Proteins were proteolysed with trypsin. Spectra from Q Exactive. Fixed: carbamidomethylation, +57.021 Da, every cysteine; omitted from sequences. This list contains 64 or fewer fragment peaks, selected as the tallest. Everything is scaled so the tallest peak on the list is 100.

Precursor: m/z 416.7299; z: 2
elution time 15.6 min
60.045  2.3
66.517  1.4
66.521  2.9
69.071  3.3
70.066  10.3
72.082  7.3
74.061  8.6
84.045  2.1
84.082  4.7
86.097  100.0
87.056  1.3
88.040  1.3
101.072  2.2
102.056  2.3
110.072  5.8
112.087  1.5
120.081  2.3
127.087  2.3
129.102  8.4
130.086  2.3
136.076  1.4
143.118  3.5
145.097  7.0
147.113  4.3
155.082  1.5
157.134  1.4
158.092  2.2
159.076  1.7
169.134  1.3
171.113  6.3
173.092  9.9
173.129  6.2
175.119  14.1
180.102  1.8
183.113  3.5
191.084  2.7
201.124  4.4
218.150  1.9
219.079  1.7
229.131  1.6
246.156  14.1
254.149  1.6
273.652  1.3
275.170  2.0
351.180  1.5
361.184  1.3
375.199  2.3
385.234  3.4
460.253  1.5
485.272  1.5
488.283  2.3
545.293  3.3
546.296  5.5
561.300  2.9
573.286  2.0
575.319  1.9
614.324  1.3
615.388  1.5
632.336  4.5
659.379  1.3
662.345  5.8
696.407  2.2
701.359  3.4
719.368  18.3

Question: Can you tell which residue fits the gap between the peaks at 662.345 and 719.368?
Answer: The step is 57.023; glycine (G) has residue mass 57.021 and matches it.

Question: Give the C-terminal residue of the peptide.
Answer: R, that is, arginine.

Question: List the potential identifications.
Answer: IGSSLEAR
Chance of being right: 0.99
Runners-up: none close

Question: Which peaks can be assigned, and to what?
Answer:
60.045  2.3 imm(S)
66.517  1.4 ?
66.521  2.9 ?
69.071  3.3 ?
70.066  10.3 ?
72.082  7.3 ?
74.061  8.6 ?
84.045  2.1 imm(E-H2O)
84.082  4.7 ?
86.097  100.0 imm(L/I)
87.056  1.3 ?
88.040  1.3 ?
101.072  2.2 ?
102.056  2.3 imm(E)
110.072  5.8 ?
112.087  1.5 imm(R-NH3)
120.081  2.3 ?
127.087  2.3 ?
129.102  8.4 ?
130.086  2.3 ?
136.076  1.4 ?
143.118  3.5 a2
145.097  7.0 ?
147.113  4.3 ?
155.082  1.5 ?
157.134  1.4 ?
158.092  2.2 y1-NH3
159.076  1.7 ?
169.134  1.3 ?
171.113  6.3 b2
173.092  9.9 ?
173.129  6.2 ?
175.119  14.1 y1
180.102  1.8 ?
183.113  3.5 ?
191.084  2.7 ?
201.124  4.4 ?
218.150  1.9 ?
219.079  1.7 ?
229.131  1.6 y2-NH3
246.156  14.1 y2
254.149  1.6 ?
273.652  1.3 ?
275.170  2.0 ?
351.180  1.5 y7-H2O^2
361.184  1.3 ?
375.199  2.3 y3
385.234  3.4 ?
460.253  1.5 ?
485.272  1.5 ?
488.283  2.3 y4
545.293  3.3 ?
546.296  5.5 ?
561.300  2.9 ?
573.286  2.0 ?
575.319  1.9 y5
614.324  1.3 ?
615.388  1.5 ?
632.336  4.5 ?
659.379  1.3 ?
662.345  5.8 y6
696.407  2.2 ?
701.359  3.4 y7-H2O
719.368  18.3 y7
Further peaks fit a co-eluting peptide: LSATVDAR/2 at m/z 416.73, with b2 201.124, y3 361.184, y4 460.253, y5 561.300, y6 632.336